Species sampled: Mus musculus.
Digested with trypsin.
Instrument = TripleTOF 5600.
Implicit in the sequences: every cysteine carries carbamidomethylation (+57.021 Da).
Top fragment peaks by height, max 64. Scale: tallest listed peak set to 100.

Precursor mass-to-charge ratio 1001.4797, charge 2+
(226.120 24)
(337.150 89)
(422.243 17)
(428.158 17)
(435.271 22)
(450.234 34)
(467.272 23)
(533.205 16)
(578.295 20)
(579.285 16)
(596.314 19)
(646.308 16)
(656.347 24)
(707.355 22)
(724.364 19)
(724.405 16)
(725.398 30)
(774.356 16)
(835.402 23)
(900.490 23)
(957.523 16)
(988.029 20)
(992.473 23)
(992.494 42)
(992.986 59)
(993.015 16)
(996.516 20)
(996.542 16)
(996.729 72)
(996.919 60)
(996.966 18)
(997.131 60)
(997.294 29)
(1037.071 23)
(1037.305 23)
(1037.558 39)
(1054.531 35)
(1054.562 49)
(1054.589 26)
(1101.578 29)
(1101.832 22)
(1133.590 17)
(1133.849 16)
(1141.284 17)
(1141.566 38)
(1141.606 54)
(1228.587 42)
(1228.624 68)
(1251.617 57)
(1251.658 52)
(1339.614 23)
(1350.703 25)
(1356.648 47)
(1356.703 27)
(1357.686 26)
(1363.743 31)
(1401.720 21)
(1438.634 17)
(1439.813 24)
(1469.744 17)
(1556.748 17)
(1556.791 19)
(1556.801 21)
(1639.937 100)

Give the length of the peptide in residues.
Peptide length = 17 residues.

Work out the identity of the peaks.
435.271,y3
1054.531,y8
1141.566,y9
1228.624,y10
1356.648,y11
1469.744,y12
1556.791,y13
533.205,b5
774.356,b7
1438.634,b13
1339.614,y11-NH3
428.158,b4-H2O
992.473,precursor-H2O++

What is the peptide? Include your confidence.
{"ENMASLQSSPQHQELFR": "secure"}

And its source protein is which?
Very long-chain specific acyl-CoA dehydrogenase, mitochondrial (Acadvl, P50544), residues 617 to 633.

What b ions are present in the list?
b5, b7 and b13.